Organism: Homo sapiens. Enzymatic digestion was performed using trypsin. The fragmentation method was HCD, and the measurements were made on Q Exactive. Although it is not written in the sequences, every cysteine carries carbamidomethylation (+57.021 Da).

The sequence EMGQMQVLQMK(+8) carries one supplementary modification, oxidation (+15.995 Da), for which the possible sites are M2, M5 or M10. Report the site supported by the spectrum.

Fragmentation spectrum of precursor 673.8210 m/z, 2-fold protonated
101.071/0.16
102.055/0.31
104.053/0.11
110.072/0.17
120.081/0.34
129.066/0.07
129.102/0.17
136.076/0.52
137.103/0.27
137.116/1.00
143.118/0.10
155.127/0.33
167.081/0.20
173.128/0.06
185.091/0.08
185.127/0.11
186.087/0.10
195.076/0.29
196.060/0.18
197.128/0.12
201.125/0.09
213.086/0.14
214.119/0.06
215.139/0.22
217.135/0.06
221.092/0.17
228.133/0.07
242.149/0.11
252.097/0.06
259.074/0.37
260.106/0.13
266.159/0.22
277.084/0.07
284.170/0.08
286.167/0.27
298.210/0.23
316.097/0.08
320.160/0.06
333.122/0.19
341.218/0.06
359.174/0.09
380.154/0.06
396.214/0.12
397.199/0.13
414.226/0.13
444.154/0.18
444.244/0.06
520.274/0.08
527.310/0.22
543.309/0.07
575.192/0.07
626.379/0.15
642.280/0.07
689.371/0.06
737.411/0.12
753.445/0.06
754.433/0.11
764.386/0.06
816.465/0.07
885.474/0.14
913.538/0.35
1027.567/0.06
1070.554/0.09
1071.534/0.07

Checked against b2 at 277.084, y7 at 885.474 and y9 at 1070.554: M2 fits, no fit for M5. Ion evidence (y2 at 286.167, y4 at 527.310 and y5 at 626.379) fits M2, not M10. The modification resides on M2; written in full, EM(ox)GQMQVLQMK(+8).

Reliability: 0.99
Peak annotations: 155.127 y1 | 286.167 y2 | 414.226 y3 | 527.310 y4 | 626.379 y5 | 754.433 y6 | 885.474 y7 | 1070.554 y9 | 277.084 b2 | 137.116 y1-18 | 396.214 y3-18 | 397.199 y3-17 | 737.411 y6-17 | 213.086 b2-64 | 259.074 b2-18 | 316.097 b3-18 | 444.154 b4-18 | 575.192 b5-18 | 102.055 a1 | 333.122 internal M(ox)GQ | 341.218 internal QVL | 359.174 internal MQV | 101.071 immonium Q | 104.053 immonium M